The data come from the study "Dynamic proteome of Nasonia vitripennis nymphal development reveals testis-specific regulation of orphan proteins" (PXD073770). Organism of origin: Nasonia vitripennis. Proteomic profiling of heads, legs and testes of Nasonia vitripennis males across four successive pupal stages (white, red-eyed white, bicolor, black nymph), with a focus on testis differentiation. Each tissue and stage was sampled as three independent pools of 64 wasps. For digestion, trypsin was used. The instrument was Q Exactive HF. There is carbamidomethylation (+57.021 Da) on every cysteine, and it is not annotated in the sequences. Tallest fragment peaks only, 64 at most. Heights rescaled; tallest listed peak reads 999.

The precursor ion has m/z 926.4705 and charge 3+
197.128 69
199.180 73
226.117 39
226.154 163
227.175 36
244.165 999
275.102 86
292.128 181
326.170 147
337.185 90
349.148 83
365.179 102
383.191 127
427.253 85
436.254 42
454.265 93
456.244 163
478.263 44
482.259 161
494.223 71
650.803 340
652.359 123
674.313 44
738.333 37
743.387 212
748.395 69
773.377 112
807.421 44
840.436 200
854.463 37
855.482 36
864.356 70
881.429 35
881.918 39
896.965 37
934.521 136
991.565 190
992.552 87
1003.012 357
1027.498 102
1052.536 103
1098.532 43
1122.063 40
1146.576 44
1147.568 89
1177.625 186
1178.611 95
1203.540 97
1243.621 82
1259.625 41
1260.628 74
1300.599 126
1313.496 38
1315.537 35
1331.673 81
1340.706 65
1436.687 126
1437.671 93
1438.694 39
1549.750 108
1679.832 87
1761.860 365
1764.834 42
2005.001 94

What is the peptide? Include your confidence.
- YQGPVEVPDLPNQYWGPGKPVPDPK (0.99)

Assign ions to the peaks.
  244.17 y2
  456.24 y4
  652.36 y6
  934.52 y9
  991.57 y10
  1177.63 y11
  1340.71 y12
  1679.83 y15
  840.44 y15^2
  896.97 y16^2
  2005.00 y18
  1003.01 y18^2
  1052.54 y19^2
  1243.62 y23^2
  292.13 b2
  349.15 b3
  674.31 b6
  773.38 b7
  1098.53 b10
  1437.67 b13
  226.15 y2-18
  275.10 b2-17
  197.13 int. PV
  326.17 int. PVE
  383.19 int. GPVE

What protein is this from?
Epoxide hydrolase (EH1, B3U0E6), residues 21 to 45.

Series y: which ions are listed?
y2, y4, y6, y9, y10, y11, y12, y15, y16, y18, y19 and y23.

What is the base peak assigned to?
m/z: 244.165 | Ion: y2 | Description: the last 2 residues (PK), charge 1+

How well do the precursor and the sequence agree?
Taking 926.4693 as the calculated m/z, the error equals +1.3 ppm.